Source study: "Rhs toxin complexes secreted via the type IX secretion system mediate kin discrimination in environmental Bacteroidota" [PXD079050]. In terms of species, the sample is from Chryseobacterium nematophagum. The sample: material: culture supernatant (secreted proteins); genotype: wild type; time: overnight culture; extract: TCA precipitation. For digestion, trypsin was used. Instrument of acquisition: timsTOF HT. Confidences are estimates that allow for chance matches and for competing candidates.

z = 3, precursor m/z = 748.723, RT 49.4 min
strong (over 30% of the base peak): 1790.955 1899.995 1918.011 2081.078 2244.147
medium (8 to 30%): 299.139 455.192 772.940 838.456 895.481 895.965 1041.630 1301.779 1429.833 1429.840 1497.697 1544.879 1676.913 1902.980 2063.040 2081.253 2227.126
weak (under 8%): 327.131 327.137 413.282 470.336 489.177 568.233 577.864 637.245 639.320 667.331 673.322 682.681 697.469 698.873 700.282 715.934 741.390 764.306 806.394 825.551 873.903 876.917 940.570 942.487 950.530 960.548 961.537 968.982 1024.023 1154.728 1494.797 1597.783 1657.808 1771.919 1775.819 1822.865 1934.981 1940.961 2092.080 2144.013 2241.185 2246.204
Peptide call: YYQNMDQFITDKNLPLLK
Confidence: confident
Other candidates: -
Intensity explained: 65%
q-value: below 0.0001
Measured neutral mass: 2243.147 Da
Order not fixed by the main ion series: N13-L14, P15-K18
Peak annotations: 299.139: a2, 327.131: b2, 413.282: y7²⁺, 455.192: b3, 470.336: y4, 489.177: internal QNMD, 577.864: y10²⁺, 697.469: y6, 700.282: b5, 772.940: y13²⁺, 825.551: y7, 838.456: y14²⁺, 895.481: y15²⁺, 940.570: y8, 1041.630: y9, 1154.728: y10, 1301.779: y11, 1429.840: y12, 1544.879: y13, 1771.919: y15-H2O, 1899.995: y16-H2O, 1918.011: y16, 2063.040: y17-H2O, 2081.078: y17, 2244.147: precursor